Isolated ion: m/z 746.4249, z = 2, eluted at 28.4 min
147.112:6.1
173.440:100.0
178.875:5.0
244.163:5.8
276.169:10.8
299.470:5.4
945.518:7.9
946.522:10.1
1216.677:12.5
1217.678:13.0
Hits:
* FKSALSQEVEILK - good
Mods: none | Elemental formula: C68H114N16O21 | Cleavages seen: 3 of 12 | From protein: ATP synthase gamma chain (atpG, Q180W7) | Residues: 171-183 | Taxon: Clostridioides difficile | Neutral mass: 1490.835 Da
Identified fragments: y1 = 147.112, b2 = 276.169, y8 = 945.518, y11 = 1216.677, y11 13C = 1217.678

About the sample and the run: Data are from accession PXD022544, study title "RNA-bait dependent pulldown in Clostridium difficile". The sample analysed here came from Clostridioides difficile 630. The sample: strain: 630; material: cell lysate; extract: RNA-bait pull-down eluate (streptavidin beads). Protein cleavage by trypsin. Instrument = Orbitrap Fusion; fragmentation = HCD.